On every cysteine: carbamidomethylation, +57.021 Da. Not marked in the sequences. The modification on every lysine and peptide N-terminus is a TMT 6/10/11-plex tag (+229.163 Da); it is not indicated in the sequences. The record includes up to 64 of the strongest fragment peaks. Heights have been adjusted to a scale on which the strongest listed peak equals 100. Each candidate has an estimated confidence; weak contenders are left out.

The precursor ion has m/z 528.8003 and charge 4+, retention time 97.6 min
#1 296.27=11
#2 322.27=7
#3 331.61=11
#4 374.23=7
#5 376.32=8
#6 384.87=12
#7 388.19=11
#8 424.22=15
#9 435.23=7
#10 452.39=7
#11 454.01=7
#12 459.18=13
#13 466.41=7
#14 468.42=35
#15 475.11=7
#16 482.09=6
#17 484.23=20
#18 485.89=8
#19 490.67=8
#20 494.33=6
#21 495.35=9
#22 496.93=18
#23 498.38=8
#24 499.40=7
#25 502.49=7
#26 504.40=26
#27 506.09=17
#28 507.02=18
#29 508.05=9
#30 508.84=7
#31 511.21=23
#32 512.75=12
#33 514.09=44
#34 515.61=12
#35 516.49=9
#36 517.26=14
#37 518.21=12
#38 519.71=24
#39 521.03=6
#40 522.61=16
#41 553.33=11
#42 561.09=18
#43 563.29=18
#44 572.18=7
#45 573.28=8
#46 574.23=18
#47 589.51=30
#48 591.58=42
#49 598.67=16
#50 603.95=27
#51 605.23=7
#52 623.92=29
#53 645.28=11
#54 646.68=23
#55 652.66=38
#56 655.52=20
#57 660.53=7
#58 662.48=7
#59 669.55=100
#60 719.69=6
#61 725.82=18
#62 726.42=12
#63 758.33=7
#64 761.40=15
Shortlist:
  RLYIMTLGCLAPYRR [confident]
PTMs: only the fixed ones | Elemental formula: C92[13C]4H159N26[15N]O22S2 | Theoretical neutral mass: 2111.1699 Da | Mass error: +1.0 ppm | Share of listed intensity explained: 36% | Cleavages seen: 6 of 14 | Source protein: N-alpha-acetyltransferase 50 (NAA50, Q9GZZ1) | Residues: 71-85 | Measured neutral mass: 2111.172 Da | Residues whose order the peaks leave open: R1-M5, C9-A11, Y13-R15
Peaks accounted for: b4 2+ or y6 2+ (388.19) | y7 2+ (468.42) | y3 (494.33) | y8 2+ (496.93) | b6 2+ (504.40) | y9 2+ (553.33) | b7 2+ (561.09) | y4-H2O (573.28) | b8 2+ (589.51) | y4 (591.58) | y10 2+ (603.95) | y11 2+ or b9 2+ (669.55) | y12 2+ or b10 2+ (725.82) | b11 2+ (761.40)

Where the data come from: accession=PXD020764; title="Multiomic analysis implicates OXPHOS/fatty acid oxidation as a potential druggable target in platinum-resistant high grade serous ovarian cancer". The sample was sourced from Homo sapiens. Sample conditions: material: cells; health: high grade serous ovarian cancer; extract: acetyl-lysine peptide enrichment (acetylome); multiplexed conditions: cell line pairs (platinum-sensitive and resistant), carboplatin 8 h, 24 h or vehicle, plus bridge channel. Proteolytic enzyme: trypsin. Acquisition: CID on Orbitrap Fusion. Expect fragment mass errors of up to 0.5 m/z.